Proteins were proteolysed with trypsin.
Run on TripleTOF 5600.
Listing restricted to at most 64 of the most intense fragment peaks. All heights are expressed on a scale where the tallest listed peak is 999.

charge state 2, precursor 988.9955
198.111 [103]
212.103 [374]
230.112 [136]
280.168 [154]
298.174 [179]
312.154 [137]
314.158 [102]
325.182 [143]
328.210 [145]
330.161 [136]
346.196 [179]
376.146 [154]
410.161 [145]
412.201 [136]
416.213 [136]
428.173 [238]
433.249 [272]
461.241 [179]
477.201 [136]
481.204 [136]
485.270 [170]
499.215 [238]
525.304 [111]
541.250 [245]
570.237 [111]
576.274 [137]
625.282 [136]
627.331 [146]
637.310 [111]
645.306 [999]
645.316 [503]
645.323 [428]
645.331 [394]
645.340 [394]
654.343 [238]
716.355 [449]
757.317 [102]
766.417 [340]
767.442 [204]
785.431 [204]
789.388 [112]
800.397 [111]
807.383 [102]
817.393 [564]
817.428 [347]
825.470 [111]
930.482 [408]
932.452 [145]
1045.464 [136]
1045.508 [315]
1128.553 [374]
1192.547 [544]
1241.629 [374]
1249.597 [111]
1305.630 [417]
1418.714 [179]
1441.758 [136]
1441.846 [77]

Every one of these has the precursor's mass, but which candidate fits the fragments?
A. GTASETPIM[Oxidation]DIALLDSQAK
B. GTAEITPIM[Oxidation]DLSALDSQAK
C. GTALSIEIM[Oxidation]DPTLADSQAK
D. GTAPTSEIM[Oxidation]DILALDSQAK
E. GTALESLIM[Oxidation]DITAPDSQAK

E, GTALESLIM[Oxidation]DITAPDSQAK. In terms of matched b and y ions, the counts are 3 for A, 3 for B, 7 for C, 2 for D and 10 for E.

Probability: 99%
Interpreted peaks:
y8 817.39
y11 1192.55
y7 716.36
y6 645.32
y12 1305.63
y9 930.48
b3-H2O 212.10
y11-CH4SO 1128.55
y12-CH4SO 1241.63
y10 1045.51
b7-H2O 654.34
internal PDSQ 428.17
internal PDSQA 499.22
b8-H2O 767.44
b8 785.43
internal SLIM[Oxidation] 461.24
y13 1418.71
b4-H2O 325.18
b3 230.11
y4-NH3 416.21
internal M[Oxidation]DIT 477.20